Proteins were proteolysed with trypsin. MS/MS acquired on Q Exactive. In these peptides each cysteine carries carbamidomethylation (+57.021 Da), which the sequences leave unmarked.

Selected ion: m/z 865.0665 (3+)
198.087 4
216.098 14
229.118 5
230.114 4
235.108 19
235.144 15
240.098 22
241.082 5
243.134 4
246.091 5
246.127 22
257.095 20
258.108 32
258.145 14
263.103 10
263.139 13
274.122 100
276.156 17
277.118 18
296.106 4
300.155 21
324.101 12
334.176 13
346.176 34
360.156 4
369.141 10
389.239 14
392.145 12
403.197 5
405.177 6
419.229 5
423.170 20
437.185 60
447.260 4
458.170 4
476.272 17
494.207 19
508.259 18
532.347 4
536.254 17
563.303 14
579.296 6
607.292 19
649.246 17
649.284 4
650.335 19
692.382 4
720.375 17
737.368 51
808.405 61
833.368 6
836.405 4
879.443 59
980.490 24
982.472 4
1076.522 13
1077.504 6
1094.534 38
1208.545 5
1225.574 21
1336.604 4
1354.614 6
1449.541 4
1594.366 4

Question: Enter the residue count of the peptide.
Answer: 23 residues.

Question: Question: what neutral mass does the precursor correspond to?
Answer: Evaluating 3 × (m/z − 1.00728) gives 2592.178 Da.

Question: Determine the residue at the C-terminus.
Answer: K, that is, lysine.

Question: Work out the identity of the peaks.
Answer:
276.156  y2
389.239  y3
476.272  y4
563.303  y5
650.335  y6
737.368  y7
808.405  y8
879.443  y9
980.490  y10
1094.534  y11
1225.574  y12
1354.614  y13
274.122  b2
437.185  b3
536.254  b4
607.292  b5
720.375  b6
982.472  b8
258.145  y2-H2O
1076.522  y11-H2O
1077.504  y11-NH3
1208.545  y12-NH3
1336.604  y13-H2O
246.127  a2
508.259  a4
579.296  a5
692.382  a6
198.087  NT-H2O internal
216.098  NT internal
229.118  LD internal
230.114  AAS internal
235.108  DF-CO internal
235.144  YV-CO internal
240.098  EQ-H2O internal
243.134  LE internal
246.091  MN internal
258.108  EQ internal
263.103  DF internal
263.139  YV internal
277.118  FE internal
296.106  CY-CO internal
300.155  ALD internal
324.101  CY internal
334.176  YVA internal
392.145  DFE internal
405.177  FEQ internal
423.170  CYV internal
447.260  YVAL internal
494.207  CYVA internal

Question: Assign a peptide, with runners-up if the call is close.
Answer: LCYVALDFEQEMNTAASSSSLEK - 99%